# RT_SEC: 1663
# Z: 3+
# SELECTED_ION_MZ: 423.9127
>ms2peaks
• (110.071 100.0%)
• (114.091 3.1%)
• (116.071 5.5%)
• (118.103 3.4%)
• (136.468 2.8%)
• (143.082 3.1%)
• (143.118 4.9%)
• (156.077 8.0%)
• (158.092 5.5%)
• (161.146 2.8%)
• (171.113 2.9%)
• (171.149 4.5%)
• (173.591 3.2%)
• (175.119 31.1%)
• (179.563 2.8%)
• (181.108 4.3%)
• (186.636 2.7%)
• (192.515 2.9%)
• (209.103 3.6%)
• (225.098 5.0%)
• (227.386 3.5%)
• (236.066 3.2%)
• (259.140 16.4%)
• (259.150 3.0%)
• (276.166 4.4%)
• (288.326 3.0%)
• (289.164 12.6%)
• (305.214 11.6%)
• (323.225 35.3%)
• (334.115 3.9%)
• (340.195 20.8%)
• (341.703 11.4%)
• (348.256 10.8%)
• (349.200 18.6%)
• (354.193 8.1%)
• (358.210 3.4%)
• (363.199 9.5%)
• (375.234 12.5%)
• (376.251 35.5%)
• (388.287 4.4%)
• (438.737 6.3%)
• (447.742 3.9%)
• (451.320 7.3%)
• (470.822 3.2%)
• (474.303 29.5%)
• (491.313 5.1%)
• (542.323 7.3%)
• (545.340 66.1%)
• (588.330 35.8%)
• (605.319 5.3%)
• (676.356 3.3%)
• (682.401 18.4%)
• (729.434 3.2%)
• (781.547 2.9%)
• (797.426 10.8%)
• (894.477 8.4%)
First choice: [+304.2071]-APN[+0.9840]HAVVTR [very strong]
Molecular formula: C49[13C]7H93N15[15N]2O16
Monoisotopic mass: 1268.7162 Da
Intensity explained: 70%
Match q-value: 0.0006
Protein match: Serotransferrin (TF, P02787)
What each peak is:
175.119 → y1
276.166 → y2
375.234 → y3
474.303 → y4
545.340 → y5
682.401 → y6
341.703 → y6²⁺
797.426 → y7
894.477 → y8
447.742 → y8²⁺
376.251 → b1
588.330 → b3
363.199 → b4²⁺
158.092 → y1-NH3
259.140 → y2-NH3
358.210 → y3-NH3
438.737 → y8-H2O²⁺
354.193 → b4-H2O²⁺
348.256 → a1
143.118 → internal AV-CO
171.113 → internal AV
181.108 → internal HA-CO
209.103 → internal HA
110.071 → H immonium
305.214 → tag ion

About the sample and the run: The sample was sourced from Homo sapiens. The protease used was trypsin. The peptide ions were fragmented by HCD; the mass spectrometer was Orbitrap Exploris 480.